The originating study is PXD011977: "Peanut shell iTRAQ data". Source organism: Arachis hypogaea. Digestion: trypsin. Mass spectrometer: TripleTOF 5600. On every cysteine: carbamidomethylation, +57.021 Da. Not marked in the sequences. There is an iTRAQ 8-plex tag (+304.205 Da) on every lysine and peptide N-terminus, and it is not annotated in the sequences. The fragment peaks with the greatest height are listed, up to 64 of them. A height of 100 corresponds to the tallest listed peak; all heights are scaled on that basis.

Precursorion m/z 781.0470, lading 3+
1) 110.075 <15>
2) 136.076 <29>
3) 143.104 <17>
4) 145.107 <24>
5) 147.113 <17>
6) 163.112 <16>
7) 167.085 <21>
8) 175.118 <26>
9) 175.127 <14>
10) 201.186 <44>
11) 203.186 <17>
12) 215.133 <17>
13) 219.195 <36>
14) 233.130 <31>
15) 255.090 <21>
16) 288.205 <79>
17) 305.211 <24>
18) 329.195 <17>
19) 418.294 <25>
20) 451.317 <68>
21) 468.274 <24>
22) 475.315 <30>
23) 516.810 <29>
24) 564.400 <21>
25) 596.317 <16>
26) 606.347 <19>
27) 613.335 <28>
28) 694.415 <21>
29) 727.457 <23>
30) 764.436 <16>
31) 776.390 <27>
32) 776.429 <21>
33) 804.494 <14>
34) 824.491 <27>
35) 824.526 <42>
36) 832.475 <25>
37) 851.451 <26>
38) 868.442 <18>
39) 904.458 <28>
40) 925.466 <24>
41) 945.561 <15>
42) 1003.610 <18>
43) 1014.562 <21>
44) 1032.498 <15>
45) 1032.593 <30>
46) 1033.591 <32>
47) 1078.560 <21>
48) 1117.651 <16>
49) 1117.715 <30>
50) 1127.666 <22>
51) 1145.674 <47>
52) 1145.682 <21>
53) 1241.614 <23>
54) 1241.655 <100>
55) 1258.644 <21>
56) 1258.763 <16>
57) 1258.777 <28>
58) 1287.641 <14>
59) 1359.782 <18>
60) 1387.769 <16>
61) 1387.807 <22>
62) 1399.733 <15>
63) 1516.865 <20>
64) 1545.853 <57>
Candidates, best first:
1. LGMFDGEPSAQQYGNLGPR | 99%
Modified residues: only the fixed ones
Formula: C95[13C]7H157N28[15N]O32S
Theoretical neutral mass: 2340.1475 Da
Error: -12.1 ppm
Matched intensity: 20%
Cleavages seen: 12 of 18
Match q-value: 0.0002
Stretches of unproven order: F4-D5, P8-A10, G14-L16, G17-P18
Peak labels:
- 175.118: y1
- 329.195: y3
- 613.335: y6
- 776.390: y7
- 904.458: y8
- 1032.498: y9
- 1287.641: y12
- 418.294: b1
- 475.315: b2
- 606.347: b3
- 868.442: b5
- 925.466: b6
- 596.317: y6-NH3
- 136.076: Imm-Y
- 305.211: intact tag
Likely also present: RLEELSLLEQPYIK/3 at m/z 780.45, with y1 451.317, y2 564.400, y3 727.457, b4 832.475, b5 945.561, b6 1032.593, b7 1145.674, b8 1258.763, b9 1387.807